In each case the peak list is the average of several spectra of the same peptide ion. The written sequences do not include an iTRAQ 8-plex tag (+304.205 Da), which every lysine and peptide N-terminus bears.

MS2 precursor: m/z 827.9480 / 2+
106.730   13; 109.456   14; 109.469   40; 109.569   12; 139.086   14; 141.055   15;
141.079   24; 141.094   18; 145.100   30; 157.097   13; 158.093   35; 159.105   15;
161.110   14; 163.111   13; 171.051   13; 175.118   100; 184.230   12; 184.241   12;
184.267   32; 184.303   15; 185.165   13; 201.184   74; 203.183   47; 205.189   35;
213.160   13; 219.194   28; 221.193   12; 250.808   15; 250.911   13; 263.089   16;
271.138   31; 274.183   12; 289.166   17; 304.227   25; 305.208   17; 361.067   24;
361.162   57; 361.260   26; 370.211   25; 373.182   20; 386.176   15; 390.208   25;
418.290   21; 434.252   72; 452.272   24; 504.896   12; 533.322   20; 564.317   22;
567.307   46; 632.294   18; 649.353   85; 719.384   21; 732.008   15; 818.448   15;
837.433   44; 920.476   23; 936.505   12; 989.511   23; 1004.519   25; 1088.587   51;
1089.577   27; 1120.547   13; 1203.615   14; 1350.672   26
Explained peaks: y1-NH3+ (158.093), y1+ (175.118), internal VGN (271.138), y3+ (289.166), intact tag (305.208), internal VGNV (370.211), y4-NH3+ (373.182), y4+ (390.208), b1+ (452.272), b2+ (567.307), y7+ (719.384), y8+ (818.448), b5+ (837.433), b6+ (936.505), y10+ (989.511), y11+ (1088.587), y11+ 13C (1089.577), y12+ (1203.615)
Best match: FDVGNVVMVTGGR - near certain
Mods: only the fixed ones
Chemical formula: C65[13C]7H119N20[15N]O21S
Backbone bonds with an ion: 8 of 12
Residues whose order the peaks leave open: G4-N5, V7-V9

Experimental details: In terms of species, the sample is from Arabidopsis thaliana. Fragmented using HCD.